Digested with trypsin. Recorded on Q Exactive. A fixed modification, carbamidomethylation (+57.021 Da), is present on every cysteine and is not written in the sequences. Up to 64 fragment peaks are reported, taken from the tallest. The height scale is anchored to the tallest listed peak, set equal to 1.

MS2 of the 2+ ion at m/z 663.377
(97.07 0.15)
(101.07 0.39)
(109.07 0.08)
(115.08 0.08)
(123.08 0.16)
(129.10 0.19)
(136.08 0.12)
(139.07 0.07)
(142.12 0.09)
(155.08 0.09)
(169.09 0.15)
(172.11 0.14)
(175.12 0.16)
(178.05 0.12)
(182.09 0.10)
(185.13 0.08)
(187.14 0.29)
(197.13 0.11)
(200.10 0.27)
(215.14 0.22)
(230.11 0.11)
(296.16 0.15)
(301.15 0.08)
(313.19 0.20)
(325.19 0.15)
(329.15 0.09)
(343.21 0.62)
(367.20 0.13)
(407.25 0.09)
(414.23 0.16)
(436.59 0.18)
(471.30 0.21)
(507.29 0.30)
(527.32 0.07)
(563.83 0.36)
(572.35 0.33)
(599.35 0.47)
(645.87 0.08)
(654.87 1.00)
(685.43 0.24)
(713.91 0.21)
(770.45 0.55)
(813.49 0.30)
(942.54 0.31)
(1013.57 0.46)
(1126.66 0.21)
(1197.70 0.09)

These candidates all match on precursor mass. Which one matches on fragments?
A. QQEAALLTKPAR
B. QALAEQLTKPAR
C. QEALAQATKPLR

B
Matched b and y ions by option: 7 for A, 16 for B and 7 for C.

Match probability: 90%
Labelled peaks: 101.07 -> a1, 172.11 -> a2, 175.12 -> y1, 182.09 -> b2-18, 185.13 -> internal-AL, 187.14 -> internal-LT-28, 197.13 -> internal-LT-18, 200.10 -> b2, 215.14 -> internal-LT, 296.16 -> b3-17, 313.19 -> b3, 329.15 -> internal-AEQ, 343.21 -> y3, 367.20 -> b4-17, 407.25 -> y7^2+, 471.30 -> y4, 507.29 -> y9^2+, 563.83 -> y10^2+, 572.35 -> y5, 599.35 -> y11^2+, 654.87 -> p-17^2+, 685.43 -> y6, 813.49 -> y7, 942.54 -> y8, 1013.57 -> y9, 1126.66 -> y10, 1197.70 -> y11